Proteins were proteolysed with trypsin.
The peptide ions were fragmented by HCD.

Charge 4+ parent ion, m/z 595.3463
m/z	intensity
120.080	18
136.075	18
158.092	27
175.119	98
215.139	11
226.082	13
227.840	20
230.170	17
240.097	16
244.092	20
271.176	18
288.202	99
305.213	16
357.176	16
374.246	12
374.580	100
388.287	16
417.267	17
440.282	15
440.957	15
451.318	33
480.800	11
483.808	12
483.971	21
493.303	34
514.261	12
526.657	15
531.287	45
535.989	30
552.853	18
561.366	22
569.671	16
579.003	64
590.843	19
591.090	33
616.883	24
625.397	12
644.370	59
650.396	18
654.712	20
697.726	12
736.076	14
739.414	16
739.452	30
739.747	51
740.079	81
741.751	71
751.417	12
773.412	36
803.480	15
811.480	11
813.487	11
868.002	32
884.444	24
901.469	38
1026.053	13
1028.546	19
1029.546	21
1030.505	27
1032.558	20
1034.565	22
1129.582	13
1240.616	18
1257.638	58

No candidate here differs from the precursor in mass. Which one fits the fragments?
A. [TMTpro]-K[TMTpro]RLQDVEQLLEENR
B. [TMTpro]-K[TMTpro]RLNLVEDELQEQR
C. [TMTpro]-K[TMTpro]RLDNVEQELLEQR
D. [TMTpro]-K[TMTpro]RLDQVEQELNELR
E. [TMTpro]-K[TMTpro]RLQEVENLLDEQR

D. Matched fragment ions of the b and y series: 11 for A, 2 for B, 4 for C, 21 for D and 4 for E.

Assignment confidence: 0.99
Marked peaks:
m/z 175.119: y1+
m/z 288.202: y2+
m/z 531.287: y4+
m/z 644.370: y5+
m/z 773.412: y6+
m/z 901.469: y7+
m/z 1030.505: y8+
m/z 1129.582: y9+
m/z 1257.638: y10+
m/z 561.366: b4++
m/z 374.580: b4+++
m/z 625.397: b5++
m/z 417.267: b5+++
m/z 739.452: b7++
m/z 493.303: b7+++
m/z 803.480: b8++
m/z 535.989: b8+++
m/z 868.002: b9++
m/z 579.003: b9+++
m/z 654.712: b11+++
m/z 697.726: b12+++
m/z 158.092: y1-NH3+
m/z 271.176: y2-NH3+
m/z 514.261: y4-NH3+
m/z 884.444: y7-NH3+
m/z 1240.616: y10-NH3+
m/z 552.853: b4-NH3++
m/z 616.883: b5-NH3++
m/z 590.843: p-H2O++++
m/z 591.090: p-NH3++++
m/z 244.092: int DQ
m/z 357.176: int LDQ
m/z 305.213: intact tag